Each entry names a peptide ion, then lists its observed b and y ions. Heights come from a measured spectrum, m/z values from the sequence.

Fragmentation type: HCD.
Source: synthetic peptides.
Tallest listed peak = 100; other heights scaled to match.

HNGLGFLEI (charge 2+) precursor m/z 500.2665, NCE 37
{132.102, 70} (y1)
{252.109, 44} (b2)
{261.145, 4} (y2)
{309.131, 20} (b3)
{422.215, 17} (b4)
{479.236, 62} (b5)
{626.305, 100} (b6)
{739.389, 22} (b7)

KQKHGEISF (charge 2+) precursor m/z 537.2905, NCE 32
{166.086, 58} (y1)
{253.118, 100} (y2)
{257.161, 11} (b2)
{354.693, 26} (b6(2+))
{366.202, 6} (y3)
{385.256, 21} (b3)
{411.235, 84} (b7(2+))
{454.751, 89} (b8(2+))
{473.243, 3} (y8(2+))
{522.315, 14} (b4)
{579.336, 6} (b5)
{689.325, 37} (y6)
{708.379, 40} (b6)
{817.420, 28} (y7)
{821.463, 67} (b7)
{908.495, 17} (b8)
{945.479, 17} (y8)

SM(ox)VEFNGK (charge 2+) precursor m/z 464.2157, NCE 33
{147.113, 22} (y1)
{204.134, 45} (y2)
{235.075, 90} (b2)
{318.177, 50} (y3)
{334.143, 9} (b3)
{420.700, 3} (y7(2+))
{463.186, 3} (b4)
{465.246, 65} (y4)
{594.288, 62} (y5)
{693.357, 100} (y6)
{840.392, 1} (y7)

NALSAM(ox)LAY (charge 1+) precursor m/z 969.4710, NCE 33
{186.087, 70} (b2)
{299.171, 66} (b3)
{386.203, 40} (b4)
{457.241, 47} (b5)
{513.238, 22} (y4)
{604.276, 100} (b6)
{717.360, 17} (b7)

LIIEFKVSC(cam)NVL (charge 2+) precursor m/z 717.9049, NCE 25
{132.102, 4} (y1)
{227.175, 100} (b2)
{231.170, 11} (y2)
{340.259, 19} (b3)
{469.302, 16} (b4)
{505.244, 10} (y4)
{545.802, 3} (b9(2+))
{602.823, 37} (b10(2+))
{616.370, 7} (b5)
{652.358, 33} (b11(2+))
{819.439, 14} (y7)
{843.534, 11} (b7)
{930.566, 13} (b8)
{966.508, 26} (y8)
{1090.597, 9} (b9)
{1095.550, 26} (y9)
{1204.639, 32} (b10)
{1208.634, 59} (y10)

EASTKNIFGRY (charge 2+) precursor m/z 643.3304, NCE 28
{182.081, 28} (y1)
{201.087, 13} (b2)
{288.119, 3} (b3)
{389.167, 5} (b4)
{395.204, 19} (y3)
{449.251, 14} (y7(2+))
{499.775, 16} (y8(2+))
{517.262, 7} (b5)
{542.272, 50} (y4)
{543.291, 54} (y9(2+))
{552.793, 51} (b10(2+))
{578.809, 32} (y10(2+))
{631.305, 7} (b6)
{655.356, 32} (y5)
{744.389, 8} (b7)
{769.399, 100} (y6)
{891.457, 7} (b8)
{897.494, 34} (y7)
{998.542, 16} (y8)
{1085.574, 21} (y9)
{1104.580, 4} (b10)

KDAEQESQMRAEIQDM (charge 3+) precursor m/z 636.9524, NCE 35
{150.058, 100} (y1)
{244.129, 11} (b2)
{265.085, 59} (y2)
{315.166, 8} (b3)
{393.144, 2} (y3)
{394.675, 1} (b7(2+))
{444.209, 9} (b4)
{572.267, 6} (b5)
{602.275, 12} (b10(2+))
{701.310, 6} (b6)
{702.315, 71} (b12(2+))
{758.857, 24} (b13(2+))
{788.342, 2} (b7)
{822.886, 11} (b14(2+))
{833.364, 2} (y14(2+))
{880.399, 15} (b15(2+))
{1203.542, 2} (b10)
{1403.622, 2} (b12)

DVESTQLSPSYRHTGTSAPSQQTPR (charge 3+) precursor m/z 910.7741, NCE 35
{175.119, 5} (y1)
{215.103, 45} (b2)
{272.172, 9} (y2)
{344.145, 24} (b3)
{407.214, 4} (y7(2+))
{431.177, 7} (b4)
{762.387, 5} (y14(2+))
{773.368, 6} (b7)
{813.421, 23} (y7)
{843.919, 7} (y15(2+))
{884.458, 6} (y8)
{887.435, 8} (y16(2+))
{935.961, 96} (y17(2+))
{957.452, 6} (b9)
{971.490, 21} (y9)
{979.477, 100} (y18(2+))
{1036.019, 62} (y19(2+))
{1100.049, 33} (y20(2+))
{1129.560, 14} (y11)
{1150.573, 27} (y21(2+))
{1194.089, 28} (y22(2+))
{1230.607, 7} (y12)
{1258.610, 12} (y23(2+))

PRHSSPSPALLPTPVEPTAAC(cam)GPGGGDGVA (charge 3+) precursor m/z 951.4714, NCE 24
{189.123, 2} (y2)
{246.145, 1} (y3)
{254.161, 1} (b2)
{361.172, 1} (y4)
{375.188, 1} (b7(2+))
{391.220, 1} (b3)
{418.193, 1} (y5)
{423.714, 1} (b8(2+))
{459.233, 33} (b9(2+))
{475.215, 1} (y6)
{478.252, 1} (b4)
{515.775, 89} (b10(2+))
{532.236, 1} (y7)
{565.284, 3} (b5)
{572.317, 100} (b11(2+))
{620.844, 7} (b12(2+))
{629.289, 8} (y8)
{671.367, 24} (b13(2+))
{686.310, 7} (y9)
{719.894, 1} (b14(2+))
{749.369, 4} (b7)
{769.428, 8} (b15(2+))
{833.949, 21} (b16(2+))
{846.341, 4} (y10)
{882.476, 1} (b17(2+))
{917.378, 3} (y11)
{917.459, 5} (b9)
{932.999, 2} (b18(2+))
{968.518, 7} (b19(2+))
{988.415, 1} (y12)
{1004.037, 12} (b20(2+))
{1030.543, 11} (b10)
{1084.052, 12} (b21(2+))
{1089.463, 1} (y13)
{1112.563, 14} (b22(2+))
{1143.627, 17} (b11)
{1161.089, 1} (b23(2+))
{1186.516, 10} (y14)
{1189.600, 5} (b24(2+))
{1218.110, 5} (b25(2+))
{1246.621, 3} (b26(2+))
{1304.135, 5} (b27(2+))
{1315.558, 2} (y15)
{1332.645, 23} (b28(2+))
{1341.727, 3} (b13)
{1382.180, 1} (b29(2+))
{1511.679, 7} (y17)
{1537.849, 1} (b15)
{1612.727, 1} (y18)
{1666.891, 1} (b16)
{1709.780, 14} (y19)
{1822.864, 2} (y20)

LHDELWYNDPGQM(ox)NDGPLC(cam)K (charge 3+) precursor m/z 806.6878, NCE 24
{147.113, 7} (y1)
{251.150, 3} (b2)
{307.143, 10} (y2)
{366.177, 2} (b3)
{475.707, 4} (y8(2+))
{479.227, 2} (b7(2+))
{495.220, 5} (b4)
{517.280, 5} (y4)
{536.248, 1} (b8(2+))
{539.736, 2} (y9(2+))
{574.302, 11} (y5)
{593.762, 5} (b9(2+))
{608.304, 13} (b5)
{616.774, 100} (y11(2+))
{642.288, 2} (b10(2+))
{670.799, 1} (b11(2+))
{674.287, 14} (y12(2+))
{689.329, 3} (y6)
{731.308, 5} (y13(2+))
{734.828, 3} (b12(2+))
{794.383, 26} (b6)
{803.372, 10} (y7)
{808.346, 2} (b13(2+))
{812.840, 10} (y14(2+))
{905.880, 2} (y15(2+))
{922.881, 2} (b15(2+))
{950.407, 10} (y8)
{951.392, 4} (b16(2+))
{957.446, 14} (b7)
{1071.489, 9} (b8)
{1078.466, 2} (y9)
{1135.487, 8} (y10)
{1136.475, 4} (b19(2+))
{1186.516, 34} (b9)
{1232.540, 15} (y11)
{1340.591, 2} (b11)
{1347.567, 2} (y12)
{1461.610, 1} (y13)
{1468.649, 1} (b12)